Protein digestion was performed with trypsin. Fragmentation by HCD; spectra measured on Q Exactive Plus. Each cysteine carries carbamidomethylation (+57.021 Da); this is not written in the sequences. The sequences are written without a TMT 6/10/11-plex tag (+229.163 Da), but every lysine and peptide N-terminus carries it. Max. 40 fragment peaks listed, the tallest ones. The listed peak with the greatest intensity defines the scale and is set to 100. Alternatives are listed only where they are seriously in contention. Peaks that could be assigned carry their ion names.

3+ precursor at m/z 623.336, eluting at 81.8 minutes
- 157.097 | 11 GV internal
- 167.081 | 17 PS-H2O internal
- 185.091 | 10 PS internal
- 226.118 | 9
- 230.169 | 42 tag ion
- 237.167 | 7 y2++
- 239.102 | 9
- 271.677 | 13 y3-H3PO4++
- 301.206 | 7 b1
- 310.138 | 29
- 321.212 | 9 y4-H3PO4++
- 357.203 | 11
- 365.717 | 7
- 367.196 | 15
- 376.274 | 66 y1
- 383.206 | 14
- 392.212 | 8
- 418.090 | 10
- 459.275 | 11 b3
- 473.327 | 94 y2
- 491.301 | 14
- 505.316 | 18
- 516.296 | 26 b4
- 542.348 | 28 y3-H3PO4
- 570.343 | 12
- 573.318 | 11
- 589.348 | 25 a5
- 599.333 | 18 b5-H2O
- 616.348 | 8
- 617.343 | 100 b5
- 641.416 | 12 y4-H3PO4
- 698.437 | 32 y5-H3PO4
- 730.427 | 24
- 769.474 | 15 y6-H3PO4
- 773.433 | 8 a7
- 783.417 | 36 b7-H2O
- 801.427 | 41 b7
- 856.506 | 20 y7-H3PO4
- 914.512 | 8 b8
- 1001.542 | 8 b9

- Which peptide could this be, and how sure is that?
  ASAGTPSLSAGVS[+79.9663]PK - 0.99

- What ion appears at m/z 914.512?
  mz=914.512; ion=b8; description=the first 8 residues (ASAGTPSL), charge 1+

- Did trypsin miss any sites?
  No.

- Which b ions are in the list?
  b1, b3, b4, b5, b7, b8 and b9.